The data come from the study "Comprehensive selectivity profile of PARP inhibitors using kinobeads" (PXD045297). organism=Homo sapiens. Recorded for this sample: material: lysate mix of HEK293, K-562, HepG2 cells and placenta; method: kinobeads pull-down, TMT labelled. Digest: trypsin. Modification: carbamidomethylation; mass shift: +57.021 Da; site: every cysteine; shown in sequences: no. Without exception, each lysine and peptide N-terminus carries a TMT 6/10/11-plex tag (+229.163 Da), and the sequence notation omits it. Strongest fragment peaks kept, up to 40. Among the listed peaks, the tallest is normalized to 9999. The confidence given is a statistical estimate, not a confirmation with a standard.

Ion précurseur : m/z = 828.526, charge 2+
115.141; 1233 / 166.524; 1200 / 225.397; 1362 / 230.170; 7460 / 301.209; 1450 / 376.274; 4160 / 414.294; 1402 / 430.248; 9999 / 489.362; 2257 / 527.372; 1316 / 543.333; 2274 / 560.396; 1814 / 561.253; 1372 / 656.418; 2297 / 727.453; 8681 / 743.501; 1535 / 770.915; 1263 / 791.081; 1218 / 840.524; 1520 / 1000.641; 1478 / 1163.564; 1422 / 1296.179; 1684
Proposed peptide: AEILALQQALK, probability 0.99
Elemental formula: C70[13C]8H136N16[15N]2O20
Intensity explained: 72%
Cleavages seen: 8 of 10
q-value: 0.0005
Protein: Citron Rho-interacting kinase (CIT, O14578)
Measured neutral mass: 1655.037 Da
Peak annotations: 376.27 y1, 489.36 y2, 560.40 y3, 1000.64 y7, 301.21 b1, 430.25 b2, 543.33 b3, 656.42 b4, 727.45 b5, 230.17 intact tag